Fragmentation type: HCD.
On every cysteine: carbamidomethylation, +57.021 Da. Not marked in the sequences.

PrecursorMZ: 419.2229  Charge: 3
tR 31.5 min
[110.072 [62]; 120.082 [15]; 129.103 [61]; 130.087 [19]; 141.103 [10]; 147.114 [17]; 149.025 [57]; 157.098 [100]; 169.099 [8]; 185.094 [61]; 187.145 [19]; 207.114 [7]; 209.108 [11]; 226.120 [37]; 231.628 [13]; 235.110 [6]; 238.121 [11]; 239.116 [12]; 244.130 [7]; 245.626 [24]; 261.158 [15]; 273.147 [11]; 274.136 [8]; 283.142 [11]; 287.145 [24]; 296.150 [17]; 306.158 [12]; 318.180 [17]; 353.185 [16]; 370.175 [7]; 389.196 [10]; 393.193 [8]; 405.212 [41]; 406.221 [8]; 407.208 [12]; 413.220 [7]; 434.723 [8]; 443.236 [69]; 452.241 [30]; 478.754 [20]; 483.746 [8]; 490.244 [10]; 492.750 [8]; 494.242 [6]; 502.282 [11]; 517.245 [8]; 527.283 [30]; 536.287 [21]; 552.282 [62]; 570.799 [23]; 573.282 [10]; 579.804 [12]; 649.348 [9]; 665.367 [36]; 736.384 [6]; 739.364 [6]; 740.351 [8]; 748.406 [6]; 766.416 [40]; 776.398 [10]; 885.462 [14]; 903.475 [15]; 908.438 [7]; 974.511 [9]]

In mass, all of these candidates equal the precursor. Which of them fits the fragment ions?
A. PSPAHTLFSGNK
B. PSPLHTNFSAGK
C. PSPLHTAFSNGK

Selected: A, PSPAHTLFSGNK. Number of matched b and y ions: 17 for A, 5 for B and 8 for C.

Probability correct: 99%
Fragment annotation: [(110.07, "H immonium"), (120.08, "F immonium"), (129.10, "y1-H2O+"), (130.09, "y1-NH3+"), (141.10, "PA-CO internal"), (147.11, "y1+"), (157.10, "a2+"), (169.10, "PA internal"), (185.09, "b2+"), (207.11, "FS-CO internal"), (235.11, "FS internal"), (239.12, "HT internal"), (244.13, "y2-NH3+"), (245.63, "b5++"), (261.16, "y2+"), (287.15, "b6-H2O++"), (296.15, "b6++"), (306.16, "PAH internal"), (318.18, "y3+"), (353.19, "b4+"), (393.19, "SPAH internal"), (405.21, "y4+"), (407.21, "PAHT internal"), (413.22, "p-H2O+++"), (443.24, "y8-H2O++"), (452.24, "y8++"), (478.75, "y9-H2O++"), (490.24, "b5+"), (527.28, "y10-H2O++"), (536.29, "y10++"), (552.28, "y5+"), (570.80, "y11-H2O++"), (573.28, "b6-H2O+"), (579.80, "y11++"), (665.37, "y6+"), (748.41, "y7-H2O+"), (766.42, "y7+"), (885.46, "y8-H2O+"), (903.48, "y8+"), (974.51, "y9+")]